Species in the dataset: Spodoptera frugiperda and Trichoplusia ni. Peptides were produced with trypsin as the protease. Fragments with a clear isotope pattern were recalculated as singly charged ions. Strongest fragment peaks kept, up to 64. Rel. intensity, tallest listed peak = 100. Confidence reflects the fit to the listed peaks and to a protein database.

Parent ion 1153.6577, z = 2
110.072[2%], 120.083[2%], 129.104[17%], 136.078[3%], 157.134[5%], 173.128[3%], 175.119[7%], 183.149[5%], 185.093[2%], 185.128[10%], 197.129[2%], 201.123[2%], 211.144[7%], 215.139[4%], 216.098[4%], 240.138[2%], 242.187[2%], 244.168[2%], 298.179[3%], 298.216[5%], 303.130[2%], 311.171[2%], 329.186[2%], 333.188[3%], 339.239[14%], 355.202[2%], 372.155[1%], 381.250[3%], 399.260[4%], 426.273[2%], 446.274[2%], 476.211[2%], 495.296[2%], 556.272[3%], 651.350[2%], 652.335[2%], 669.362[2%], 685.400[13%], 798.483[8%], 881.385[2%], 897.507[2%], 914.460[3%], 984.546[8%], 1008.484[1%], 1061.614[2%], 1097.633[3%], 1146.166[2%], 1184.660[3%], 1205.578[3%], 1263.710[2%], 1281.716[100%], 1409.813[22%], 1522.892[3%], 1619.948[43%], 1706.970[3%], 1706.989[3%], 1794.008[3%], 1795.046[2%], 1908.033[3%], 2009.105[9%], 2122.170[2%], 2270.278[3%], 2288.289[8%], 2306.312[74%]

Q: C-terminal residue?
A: Arginine, R.

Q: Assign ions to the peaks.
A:
- 175.12: y1+ +R
- 333.19: y3+ +SA
- 446.27: y4+ +L
- 685.40: y7+ +PAA
- 798.48: y8+ +L
- 984.55: y10+ +GE
- 1097.63: y11+ +L
- 1184.66: y12+ +S
- 1281.72: y13+ +P
- 1409.81: y14+ +K
- 1522.89: y15+ +I
- 1619.95: y16+ +P
- 1706.99: y17+ +S
- 1794.01: y18+ +S
- 2009.11: y20+ +TN
- 2122.17: y21+ +I
- 185.13: b2+ +AI
- 298.22: b3+ +I
- 399.26: b4+ +T
- 897.51: b9+
- 1263.71: y13-H2O+
- 381.25: b4-H2O+
- 495.30: b5-H2O+
- 669.36: b7-H2O+
- 157.13: a2+
- 2306.31: precursor+
- 173.13: int SL-CO
- 183.15: int PI-CO
- 185.09: int SP
- 197.13: int IT-H2O
- 201.12: int SL
- 211.14: int PI
- 215.14: int IT
- 216.10: int TN
- 242.19: int IK
- 298.18: int SPI
- 303.13: int TNS
- 339.24: int PIK
- 426.27: int SPIK

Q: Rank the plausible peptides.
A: AIITNSSPIKPSLGELPAALSAR
Confidence: 0.99
Could also be: none close

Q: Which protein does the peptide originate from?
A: Protein mini spindles isoform X1 (LOC118270971, A0A9R0DS53, Spodoptera frugiperda), residues 876 to 898 (shared; other genes: 2).

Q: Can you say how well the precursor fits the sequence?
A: Error +0.1 ppm vs. calculated m/z 1153.6575.

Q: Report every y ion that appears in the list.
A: y1, y3, y4, y7, y8, y10, y11, y12, y13, y14, y15, y16, y17, y18, y20 and y21.

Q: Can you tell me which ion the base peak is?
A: The peak at m/z 1281.716 belongs to y13+, i.e. the last 13 residues (PSLGELPAALSAR), charge 1+.